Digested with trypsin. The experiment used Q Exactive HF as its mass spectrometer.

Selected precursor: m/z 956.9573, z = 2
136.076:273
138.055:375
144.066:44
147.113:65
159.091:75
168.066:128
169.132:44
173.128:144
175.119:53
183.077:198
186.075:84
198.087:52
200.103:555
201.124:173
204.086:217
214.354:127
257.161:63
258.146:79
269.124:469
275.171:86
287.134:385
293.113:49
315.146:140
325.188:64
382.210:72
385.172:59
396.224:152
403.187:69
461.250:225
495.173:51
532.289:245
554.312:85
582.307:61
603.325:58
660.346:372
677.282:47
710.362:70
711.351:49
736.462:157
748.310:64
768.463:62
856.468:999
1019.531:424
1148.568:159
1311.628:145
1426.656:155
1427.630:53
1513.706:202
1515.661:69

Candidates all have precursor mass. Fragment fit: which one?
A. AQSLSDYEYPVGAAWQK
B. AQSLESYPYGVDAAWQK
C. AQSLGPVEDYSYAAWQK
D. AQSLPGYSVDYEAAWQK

Selected: A, AQSLSDYEYPVGAAWQK.

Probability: 0.99
Annotation: 136.08: imm. Y, 147.11: y1+, 159.09: imm. W, 173.13: internal SL-CO, 183.08: b2-NH3+, 200.10: b2+, 201.12: internal SL, 257.16: y2-H2O+, 258.15: y2-NH3+, 269.12: b3-H2O+, 275.17: y2+, 287.13: b3+, 293.11: internal YE, 315.15: internal WQ, 325.19: internal PVGA, 382.21: b4-H2O+, 396.22: internal PVGAA, 461.25: y3+, 495.17: internal SDYE, 532.29: y4+, 582.31: internal PVGAAW, 603.33: y5+, 660.35: y6+, 748.31: b7-NH3+, 856.47: y8+, 1019.53: y9+, 1148.57: y10+, 1311.63: y11+, 1426.66: y12+, 1513.71: y13+